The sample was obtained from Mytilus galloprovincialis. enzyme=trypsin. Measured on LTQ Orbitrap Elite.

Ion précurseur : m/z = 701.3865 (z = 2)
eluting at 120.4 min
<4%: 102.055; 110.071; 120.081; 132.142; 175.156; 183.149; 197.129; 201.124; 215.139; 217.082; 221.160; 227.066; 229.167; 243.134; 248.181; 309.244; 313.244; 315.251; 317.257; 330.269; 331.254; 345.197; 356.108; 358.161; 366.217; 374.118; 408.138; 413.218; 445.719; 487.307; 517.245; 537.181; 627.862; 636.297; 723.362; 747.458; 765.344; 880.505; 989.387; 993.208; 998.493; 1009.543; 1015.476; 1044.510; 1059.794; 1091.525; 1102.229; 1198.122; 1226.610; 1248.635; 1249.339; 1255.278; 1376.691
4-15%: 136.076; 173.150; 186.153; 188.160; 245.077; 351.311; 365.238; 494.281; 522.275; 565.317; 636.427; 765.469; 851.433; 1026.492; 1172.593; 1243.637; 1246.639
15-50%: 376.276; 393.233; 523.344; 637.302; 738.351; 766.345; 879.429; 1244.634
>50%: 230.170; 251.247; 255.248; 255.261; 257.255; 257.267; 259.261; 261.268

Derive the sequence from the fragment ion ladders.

A neutral mass of 1400.758 Da follows from the precursor at m/z 701.3865 with charge 2+.

From a start of water plus a proton (19.018), the y ions read from the C-terminal end:
y1 376.276: +357.258 = K(+229.16)
y2 523.344: +147.068 = F
y3 636.427: +113.083 = L/I
y4 765.469: +129.042 = E
y5 880.505: +115.036 = D
y6 1009.543: +129.038 = E
Step from the final y ion to the whole peptide (MH+): 392.22 = Y with the terminal +229.16

b ions read from the N-terminal end; the starting point is a proton (1.007):
b1 393.233: +392.226 = Y with the terminal +229.16
b2 522.275: +129.042 = E
b3 637.302: +115.027 = D
b4 766.345: +129.043 = E
b5 879.429: +113.084 = L/I
b6 1026.492: +147.063 = F
What remains between the final b ion and the whole peptide (MH+, less water)? 357.26 = K(+229.16)

Answer: the peptide is (tmt)-YEDELFK(tmt), with calculated mass 1400.759 Da. Caveat: nothing in these steps tells L from I.

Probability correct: 99%
Identified fragments: imm E (102.055), imm F (120.081), imm Y (136.076), intact tag (230.170), internal EDE-H2O (356.108), internal DEL (358.161), a1 (365.238), internal EDE (374.118), y1 (376.276), b1 (393.233), a2 (494.281), b2 (522.275), y2 (523.344), y3 (636.427), b3 (637.302), a4 (738.351), y4-H2O (747.458), y4 (765.469), b4 (766.345), a5 (851.433), b5 (879.429), y5 (880.505), y6 (1009.543), b6 (1026.492)